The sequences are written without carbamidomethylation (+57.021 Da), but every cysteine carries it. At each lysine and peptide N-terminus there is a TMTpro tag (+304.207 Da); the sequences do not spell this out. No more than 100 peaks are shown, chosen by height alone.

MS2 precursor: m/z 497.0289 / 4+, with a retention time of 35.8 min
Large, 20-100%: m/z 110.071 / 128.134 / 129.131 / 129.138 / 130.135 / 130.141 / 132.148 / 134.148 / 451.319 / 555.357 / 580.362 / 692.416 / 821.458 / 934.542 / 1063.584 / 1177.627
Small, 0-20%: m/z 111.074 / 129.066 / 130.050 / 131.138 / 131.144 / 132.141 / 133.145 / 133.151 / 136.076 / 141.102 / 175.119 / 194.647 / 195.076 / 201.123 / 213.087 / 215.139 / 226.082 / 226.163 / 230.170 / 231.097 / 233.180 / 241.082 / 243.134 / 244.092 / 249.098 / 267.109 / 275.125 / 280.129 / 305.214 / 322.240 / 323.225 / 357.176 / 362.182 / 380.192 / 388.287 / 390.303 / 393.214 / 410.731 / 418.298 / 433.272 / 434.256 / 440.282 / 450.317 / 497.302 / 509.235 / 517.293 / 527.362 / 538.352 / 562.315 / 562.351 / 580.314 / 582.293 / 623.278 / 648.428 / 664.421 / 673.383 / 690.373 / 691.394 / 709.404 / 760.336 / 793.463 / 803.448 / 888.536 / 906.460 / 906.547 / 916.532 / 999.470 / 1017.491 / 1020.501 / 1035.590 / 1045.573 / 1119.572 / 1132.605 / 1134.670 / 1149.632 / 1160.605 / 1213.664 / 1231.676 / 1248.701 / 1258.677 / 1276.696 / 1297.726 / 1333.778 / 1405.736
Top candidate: LHHELENVEEK
Conf.: 0.99
Modified residues: only the fixed ones; Formula: C75[13C]14H143N19[15N]4O27; Theoretical neutral mass: 1984.0875 Da; Error: -0.5 ppm; Species: Rattus norvegicus
Peak labels: 451.319 = y1, 226.163 = y1^2+, 580.362 = y2, 709.404 = y3, 418.298 = b1, 555.357 = b2, 692.416 = b3, 821.458 = b4, 934.542 = b5, 1063.584 = b6, 1177.627 = b7, 393.214 = b7^3+, 1276.696 = b8, 1405.736 = b9, 562.351 = y2-H2O, 691.394 = y3-H2O, 803.448 = b4-H2O, 916.532 = b5-H2O, 1045.573 = b6-H2O, 1160.605 = b7-NH3, 580.314 = b7-H2O^2+, 1258.677 = b8-H2O, 390.303 = a1, 527.362 = a2, 664.421 = a3, 793.463 = a4, 906.547 = a5, 1035.590 = a6, 1149.632 = a7, 1248.701 = a8, 215.139 = EL-CO internal, 226.082 = EN-H2O internal, 243.134 = EL internal, 244.092 = EN internal, 249.098 = HE-H2O internal, 267.109 = HE internal, 275.125 = HH internal, 357.176 = LEN internal, 362.182 = HEL-H2O internal, 380.192 = HEL internal, 509.235 = HELE internal, 110.071 = imm(H), 305.214 = whole tag, 128.134 = tag reporter, 129.131 = tag reporter, 129.138 = tag reporter, 130.135 = tag reporter, 130.141 = tag reporter, 131.138 = tag reporter, 131.144 = tag reporter, 132.141 = tag reporter, 132.148 = tag reporter, 133.145 = tag reporter, 133.151 = tag reporter, 134.148 = tag reporter, 111.074 = imm(H) 13C

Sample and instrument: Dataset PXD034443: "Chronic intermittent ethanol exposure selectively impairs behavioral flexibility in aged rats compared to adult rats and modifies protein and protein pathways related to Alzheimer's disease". In terms of species, the sample is from Rattus norvegicus. Sample details: material: hippocampus; time: aged (70 weeks old at start); tmt mix: ethanol gavage and water gavage rats; fraction: 17. Digestion of the proteins employed trypsin. Recorded on Q Exactive HF.